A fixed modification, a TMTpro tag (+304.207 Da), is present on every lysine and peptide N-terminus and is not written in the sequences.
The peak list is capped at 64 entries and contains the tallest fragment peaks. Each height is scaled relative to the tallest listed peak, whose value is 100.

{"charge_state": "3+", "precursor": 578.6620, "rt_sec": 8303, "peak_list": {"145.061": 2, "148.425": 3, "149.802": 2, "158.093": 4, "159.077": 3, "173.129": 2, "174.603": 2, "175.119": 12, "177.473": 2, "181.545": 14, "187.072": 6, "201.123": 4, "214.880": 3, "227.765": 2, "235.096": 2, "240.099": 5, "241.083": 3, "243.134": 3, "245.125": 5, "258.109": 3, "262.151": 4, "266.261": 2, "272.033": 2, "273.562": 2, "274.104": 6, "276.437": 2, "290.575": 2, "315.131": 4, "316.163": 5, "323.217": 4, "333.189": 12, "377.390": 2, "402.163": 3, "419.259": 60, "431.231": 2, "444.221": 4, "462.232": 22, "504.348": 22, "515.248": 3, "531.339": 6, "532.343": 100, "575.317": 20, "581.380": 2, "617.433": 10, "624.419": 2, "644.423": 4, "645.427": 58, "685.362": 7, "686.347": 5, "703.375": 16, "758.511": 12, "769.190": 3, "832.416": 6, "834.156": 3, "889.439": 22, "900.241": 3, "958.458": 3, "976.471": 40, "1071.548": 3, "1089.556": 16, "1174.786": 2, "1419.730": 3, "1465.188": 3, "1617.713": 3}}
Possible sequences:
  NLLLSGEQLEASR	0.99
Molecular formula: C68[13C]7H129N19[15N]2O25
Mass error: -0.1 ppm
Intensity explained: 85%
Backbone bonds with an ion: 12 of 12
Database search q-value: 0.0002
Protein match: Sideroflexin-3 (Sfxn3, Q91V61)
Location: 35-47
Neutral mass: 1732.964 Da
Fragment annotation:
175.119,y1
262.151,y2
333.189,y3
462.232,y4
575.317,y5
703.375,y6
832.416,y7
889.439,y8
976.471,y9
1089.556,y10
419.259,b1
532.343,b2
645.427,b3
758.511,b4
158.093,y1-NH3
245.125,y2-NH3
316.163,y3-NH3
444.221,y4-H2O
685.362,y6-H2O
686.347,y6-NH3
958.458,y9-H2O
1071.548,y10-H2O
504.348,a2
617.433,a3
145.061,internal SG
159.077,internal AS
173.129,internal LS-CO
187.072,internal GE
201.123,internal LS
240.099,internal EQ-H2O
243.134,internal LE
258.109,internal EQ
274.104,internal SGE
315.131,internal GEQ
402.163,internal SGEQ

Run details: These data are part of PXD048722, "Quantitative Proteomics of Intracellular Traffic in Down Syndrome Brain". The sample was prepared from Mus musculus. The study asks whether chronic fluoxetine treatment in young adulthood changes the synaptic proteome of the cerebral cortex in the Ts65Dn Down syndrome mouse model compared with euploid littermates. Male trisomic and euploid mice received fluoxetine or water from 28 to 88 days of age (4 per group), and synaptic fractions were compared by multiplexed quantitative proteomics. Sample details: strain: Ts65Dn x B6C3F1 offspring; material: cerebral cortex synaptic fraction; extract: Triton-insoluble synaptic fraction. For digestion, trypsin was used. Acquisition instrument: Orbitrap Fusion.